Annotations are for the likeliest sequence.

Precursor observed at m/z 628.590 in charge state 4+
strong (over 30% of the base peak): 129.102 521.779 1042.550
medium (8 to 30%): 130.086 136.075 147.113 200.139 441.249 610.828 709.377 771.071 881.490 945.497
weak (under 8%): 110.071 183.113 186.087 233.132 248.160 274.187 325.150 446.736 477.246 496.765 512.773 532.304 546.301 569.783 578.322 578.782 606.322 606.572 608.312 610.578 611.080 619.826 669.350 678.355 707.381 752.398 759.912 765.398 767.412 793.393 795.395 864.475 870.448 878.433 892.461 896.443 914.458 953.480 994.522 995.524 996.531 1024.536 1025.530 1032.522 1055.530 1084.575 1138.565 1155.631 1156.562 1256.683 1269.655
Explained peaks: none made
Best match: not identified
Measured neutral mass: 2510.331 Da

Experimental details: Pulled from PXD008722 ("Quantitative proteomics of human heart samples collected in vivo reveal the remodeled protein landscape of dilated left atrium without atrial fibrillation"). The material is from Homo sapiens. Conditions of this sample: material: right atrium biopsy; clinical group: mitral valve regurgitation; fraction: 12. Protein digestion was performed with trypsin. The spectra come from Q Exactive, and fragmentation was by HCD.